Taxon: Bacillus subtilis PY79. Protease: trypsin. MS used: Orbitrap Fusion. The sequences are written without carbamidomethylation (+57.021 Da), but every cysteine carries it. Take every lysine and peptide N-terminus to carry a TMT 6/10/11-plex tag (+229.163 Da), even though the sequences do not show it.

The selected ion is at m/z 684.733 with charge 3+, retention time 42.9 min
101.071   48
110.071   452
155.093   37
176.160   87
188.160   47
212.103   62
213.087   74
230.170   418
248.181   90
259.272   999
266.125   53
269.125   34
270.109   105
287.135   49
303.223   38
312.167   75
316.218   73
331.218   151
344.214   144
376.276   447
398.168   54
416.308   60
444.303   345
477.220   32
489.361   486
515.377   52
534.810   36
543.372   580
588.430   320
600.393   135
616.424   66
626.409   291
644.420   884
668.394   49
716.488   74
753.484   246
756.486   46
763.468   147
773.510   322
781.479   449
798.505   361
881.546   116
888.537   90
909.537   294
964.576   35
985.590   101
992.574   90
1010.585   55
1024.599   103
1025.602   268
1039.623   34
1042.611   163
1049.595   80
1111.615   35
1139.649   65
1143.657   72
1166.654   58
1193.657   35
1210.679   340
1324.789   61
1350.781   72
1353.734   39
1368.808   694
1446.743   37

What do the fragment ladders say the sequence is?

The precursor is at m/z 684.733, its charge is 3+, and its neutral mass is 2051.177 Da.

y series | from C-terminus | start H2O + H+ (19.018):
y1 376.276: +357.258 = K(+229.16)
y2 489.361: +113.085 = L/I
y3 588.430: +99.069 = V
y4 716.488: +128.058 = Q
y5 773.510: +57.022 = G
y6 888.537: +115.027 = D
y7 985.590: +97.053 = P
y8 1042.611: +57.021 = G
y9 1143.657: +101.046 = T
The gap from the last y ion to the whole peptide (MH+) is 908.53, which corresponds to a gap that this step does not resolve

The b series goes from the N-terminus, and its starting value is a proton (1.007):
b1 331.218: +330.211 = T with the terminal +229.16
b2 444.303: +113.085 = L/I
b3 543.372: +99.069 = V
b4 644.420: +101.048 = T
b5 781.479: +137.059 = H
b6 909.537: +128.058 = Q
b7 1010.585: +101.048 = T

The peptide assignment is TLVTHQTGPDGQVIK, for which the calculated mass is 2051.178 Da. The mass differences alone cannot distinguish L from I.

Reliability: secure
Matched peaks: 101.07 is immonium Q, 110.07 is immonium H, 213.09 is int. PD, 230.17 is whole tag, 266.13 is int. HQ, 269.13 is int. QTG-H2O, 270.11 is int. GPD, 287.14 is int. QTG, 303.22 is a1, 331.22 is b1, 376.28 is y1, 398.17 is int. PDGQ, 416.31 is a2, 444.30 is b2, 489.36 is y2, 515.38 is a3, 543.37 is b3, 588.43 is y3, 616.42 is a4, 626.41 is b4-H2O, 644.42 is b4, 716.49 is y4, 753.48 is a5, 756.49 is y5-NH3, 763.47 is b5-H2O, 773.51 is y5, 781.48 is b5, 881.55 is a6, 888.54 is y6, 909.54 is b6, 985.59 is y7, 992.57 is b7-H2O, 1010.59 is b7, 1024.60 is y8-H2O, 1042.61 is y8, 1049.60 is b8-H2O, 1143.66 is y9